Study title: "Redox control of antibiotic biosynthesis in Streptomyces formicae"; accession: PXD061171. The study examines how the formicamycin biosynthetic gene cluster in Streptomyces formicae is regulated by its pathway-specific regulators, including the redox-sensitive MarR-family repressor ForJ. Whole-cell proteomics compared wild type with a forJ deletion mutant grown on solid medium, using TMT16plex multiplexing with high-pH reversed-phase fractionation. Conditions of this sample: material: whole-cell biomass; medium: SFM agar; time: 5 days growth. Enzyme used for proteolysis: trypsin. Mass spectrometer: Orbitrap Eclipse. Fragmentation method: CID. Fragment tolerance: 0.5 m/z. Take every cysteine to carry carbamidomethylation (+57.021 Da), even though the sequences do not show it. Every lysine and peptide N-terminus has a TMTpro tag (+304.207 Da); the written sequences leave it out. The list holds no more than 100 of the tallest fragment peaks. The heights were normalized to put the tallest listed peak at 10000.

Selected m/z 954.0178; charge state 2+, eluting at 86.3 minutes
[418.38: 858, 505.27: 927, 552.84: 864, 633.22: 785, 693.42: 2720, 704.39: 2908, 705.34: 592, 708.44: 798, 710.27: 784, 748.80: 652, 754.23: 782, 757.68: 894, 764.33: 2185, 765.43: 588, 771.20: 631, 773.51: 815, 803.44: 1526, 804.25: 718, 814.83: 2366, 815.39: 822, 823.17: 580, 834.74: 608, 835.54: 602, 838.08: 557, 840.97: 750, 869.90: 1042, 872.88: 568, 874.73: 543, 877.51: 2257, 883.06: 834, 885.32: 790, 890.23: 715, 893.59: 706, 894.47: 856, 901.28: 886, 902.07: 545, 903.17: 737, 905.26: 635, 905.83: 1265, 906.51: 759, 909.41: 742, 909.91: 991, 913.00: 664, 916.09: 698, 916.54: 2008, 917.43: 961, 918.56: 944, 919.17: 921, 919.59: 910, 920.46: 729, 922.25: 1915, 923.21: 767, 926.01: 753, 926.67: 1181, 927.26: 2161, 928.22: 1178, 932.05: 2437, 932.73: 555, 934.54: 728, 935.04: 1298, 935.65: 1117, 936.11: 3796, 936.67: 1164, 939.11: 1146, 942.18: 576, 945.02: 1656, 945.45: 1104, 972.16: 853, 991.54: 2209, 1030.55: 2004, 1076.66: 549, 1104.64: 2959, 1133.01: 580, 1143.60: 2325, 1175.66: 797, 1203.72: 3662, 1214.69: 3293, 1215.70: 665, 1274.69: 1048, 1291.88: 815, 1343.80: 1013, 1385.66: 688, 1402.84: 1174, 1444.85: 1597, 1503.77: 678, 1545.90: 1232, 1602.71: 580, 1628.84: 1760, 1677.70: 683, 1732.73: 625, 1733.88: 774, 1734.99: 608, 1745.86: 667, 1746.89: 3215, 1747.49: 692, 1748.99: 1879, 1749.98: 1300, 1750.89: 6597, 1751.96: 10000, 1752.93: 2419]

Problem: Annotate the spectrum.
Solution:
418.38,y3
505.27,y4
633.22,y5
704.39,y6
803.44,y7
916.54,y8
1030.55,y9
1143.60,y10
1214.69,y11
1343.80,y12
1444.85,y13
1545.90,y14
773.51,y14++
693.42,b4
764.33,b5
877.51,b6
991.54,b7
1104.64,b8
1203.72,b9
1274.69,b10
1402.84,b11
1076.66,a8
945.02,prec-H2O++
705.34,y6 M+1
765.43,b5 M+1
804.25,y7 M+1
917.43,y8 M+1
1215.70,y11 M+1

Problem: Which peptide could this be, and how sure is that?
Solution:
#1 GTTEAINLVAQSWGR - near certain

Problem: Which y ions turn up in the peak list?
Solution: y3, y4, y5, y6, y7, y8, y9, y10, y11, y12, y13 and y14.

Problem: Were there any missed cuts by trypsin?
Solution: No missed sites.